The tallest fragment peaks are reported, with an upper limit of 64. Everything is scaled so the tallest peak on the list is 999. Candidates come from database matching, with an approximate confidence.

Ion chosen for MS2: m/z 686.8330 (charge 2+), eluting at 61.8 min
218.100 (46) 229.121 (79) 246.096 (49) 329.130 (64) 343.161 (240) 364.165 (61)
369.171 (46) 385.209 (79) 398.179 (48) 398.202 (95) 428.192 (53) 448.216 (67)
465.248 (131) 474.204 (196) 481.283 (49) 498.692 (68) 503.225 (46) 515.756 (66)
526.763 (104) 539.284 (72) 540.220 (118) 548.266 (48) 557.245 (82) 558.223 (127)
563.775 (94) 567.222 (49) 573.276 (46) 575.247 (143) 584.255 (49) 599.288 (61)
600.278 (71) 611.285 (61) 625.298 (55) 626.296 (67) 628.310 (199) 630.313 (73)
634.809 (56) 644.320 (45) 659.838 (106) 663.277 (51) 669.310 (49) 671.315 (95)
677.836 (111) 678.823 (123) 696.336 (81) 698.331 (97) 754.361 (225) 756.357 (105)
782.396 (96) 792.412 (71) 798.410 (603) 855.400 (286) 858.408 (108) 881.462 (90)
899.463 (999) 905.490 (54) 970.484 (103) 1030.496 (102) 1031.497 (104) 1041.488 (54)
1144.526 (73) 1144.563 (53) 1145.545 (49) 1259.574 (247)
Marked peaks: 465.248 [y4], 628.310 [y5 +Y], 798.410 [y7 +LG], 899.463 [y8 +T], 1030.496 [y9 +M], 515.756 [y9 2+], 1144.563 [y10 +N], 1259.574 [y11 +D], 229.121 [b2 +LD], 343.161 [b3 +N], 474.204 [b4 +M], 575.247 [b5 +T], 448.216 [y4-NH3], 611.285 [y5-NH3], 881.462 [y8-H2O], 563.775 [y10-H2O 2+], 557.245 [b5-H2O], 558.223 [b5-NH3], 671.315 [b6-NH3], 677.836 [precursor-H2O 2+], 1031.497 [y9 isotope]
Proposed peptide: LDNMTLGYNFGK, 0.99
Modifications: none | Formula: C61H93N15O19S | Monoisotopic mass: 1371.6493 Da | Intensity explained: 54% | Backbone bonds with an ion: 7 of 11 | Species: Flavobacterium johnsoniae | Observed mass: 1371.651 Da | Order taken from the database: L6-G7, N9-K12

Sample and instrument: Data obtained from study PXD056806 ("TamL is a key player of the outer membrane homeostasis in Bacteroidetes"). The sample was taken from Flavobacterium johnsoniae. Experimental condition: medium: CYE medium. Digested with trypsin. Source instrument: timsTOF Pro.